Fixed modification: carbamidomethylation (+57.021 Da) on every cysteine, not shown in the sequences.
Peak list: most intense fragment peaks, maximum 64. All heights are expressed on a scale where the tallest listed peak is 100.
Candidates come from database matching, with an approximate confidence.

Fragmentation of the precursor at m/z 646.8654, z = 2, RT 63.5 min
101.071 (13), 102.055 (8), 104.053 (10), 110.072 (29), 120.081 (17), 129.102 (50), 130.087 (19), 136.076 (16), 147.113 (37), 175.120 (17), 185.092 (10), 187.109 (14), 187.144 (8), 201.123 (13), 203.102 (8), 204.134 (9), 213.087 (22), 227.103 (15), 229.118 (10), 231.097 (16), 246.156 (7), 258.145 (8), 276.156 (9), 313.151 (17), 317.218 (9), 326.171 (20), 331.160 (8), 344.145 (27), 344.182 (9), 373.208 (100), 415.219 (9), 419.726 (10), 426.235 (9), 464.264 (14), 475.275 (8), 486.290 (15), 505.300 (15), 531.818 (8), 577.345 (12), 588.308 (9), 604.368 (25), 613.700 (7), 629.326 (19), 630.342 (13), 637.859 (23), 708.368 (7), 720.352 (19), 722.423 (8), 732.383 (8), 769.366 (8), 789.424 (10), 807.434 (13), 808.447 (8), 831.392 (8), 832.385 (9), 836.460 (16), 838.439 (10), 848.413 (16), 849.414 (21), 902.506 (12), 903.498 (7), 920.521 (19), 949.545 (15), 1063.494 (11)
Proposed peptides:
  ETIINHVIPEK	confident, 99%
Modifications: none
Elemental formula: C58H97N15O18
Theoretical neutral mass: 1291.7136 Da
Mass error: +2.0 ppm
Share of listed intensity explained: 54%
Bonds covered: 9 of 10
Source protein: S-adenosylmethionine synthase (NEMVEDRAFT_v1g181936, A7RTZ9)
Residues: 258-268
Order taken from the database: E1-T2
Annotation: [(102.06, "a1+"), (110.07, "Imm-H"), (129.10, "y1-H2O+"), (130.09, "y1-NH3+"), (147.11, "y1+"), (203.10, "a2+"), (213.09, "b2-H2O+"), (227.10, "internal-PE"), (231.10, "b2+"), (258.15, "y2-H2O+"), (276.16, "y2+"), (326.17, "b3-H2O+"), (344.18, "b3+"), (373.21, "y3+"), (464.26, "internal-INHV"), (475.28, "y8++"), (486.29, "y4+"), (531.82, "y9++"), (637.86, "parent-H2O++"), (708.37, "b6+"), (722.42, "y6+"), (789.42, "b7-H2O+"), (807.43, "b7+"), (836.46, "y7+"), (902.51, "b8-H2O+"), (903.50, "b8-NH3+"), (920.52, "b8+"), (949.55, "y8+")]

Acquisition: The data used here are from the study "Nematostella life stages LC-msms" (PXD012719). This one is from Nematostella vectensis. Enzyme: trypsin. Fragmentation: HCD; instrument: Q Exactive.